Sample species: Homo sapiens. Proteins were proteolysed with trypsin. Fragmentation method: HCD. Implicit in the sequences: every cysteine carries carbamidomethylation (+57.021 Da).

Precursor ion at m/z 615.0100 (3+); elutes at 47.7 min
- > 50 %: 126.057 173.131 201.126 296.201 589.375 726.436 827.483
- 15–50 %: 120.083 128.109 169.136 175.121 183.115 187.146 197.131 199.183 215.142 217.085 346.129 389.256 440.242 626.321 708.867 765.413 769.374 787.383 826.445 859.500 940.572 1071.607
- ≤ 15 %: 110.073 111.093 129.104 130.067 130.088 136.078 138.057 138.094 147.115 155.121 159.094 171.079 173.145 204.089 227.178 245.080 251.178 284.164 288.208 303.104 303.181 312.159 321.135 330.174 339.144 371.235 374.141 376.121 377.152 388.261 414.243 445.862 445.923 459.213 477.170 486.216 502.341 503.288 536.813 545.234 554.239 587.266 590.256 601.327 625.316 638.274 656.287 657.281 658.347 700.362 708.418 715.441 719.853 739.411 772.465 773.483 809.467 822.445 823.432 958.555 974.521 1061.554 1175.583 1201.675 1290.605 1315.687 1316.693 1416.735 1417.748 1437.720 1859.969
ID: VTIITDEMLTHSITLR (99%)
PTMs: none
Formula: C80H139N21O26S
Mass error: +8.7 ppm
Share of listed intensity explained: 58%
Bond coverage: 13 of 15
Protein match: Cadherin EGF LAG seven-pass G-type receptor 2 (CELSR2, Q9HCU4)
Position in protein: 1117-1132
Organism: Homo sapiens
Observed mass: 1842.008 Da
Stretches of unproven order: V1-T2, D6-E7
Matched peaks:
110.07	imm(H)
173.13	a2
175.12	y1
183.12	b2-H2O
187.15	internal TI-CO
197.13	internal TI-H2O
199.18	internal II-CO
201.13	b2
215.14	internal TI
217.09	internal TD
227.18	internal II
245.08	internal DE
288.21	y2
296.20	b3-H2O
346.13	internal TDE
376.12	internal DEM
389.26	y3
414.24	y7++
459.21	internal ITDE
477.17	internal TDEM
502.34	y4
589.38	y5
658.35	y11++
700.36	y12-NH3++
708.42	y6-H2O
708.87	y12++
726.44	y6
765.41	y13++
809.47	y7-H2O
827.48	y7
940.57	y8
1071.61	y9
1315.69	y11
1316.69	y11 M+1
1416.74	y12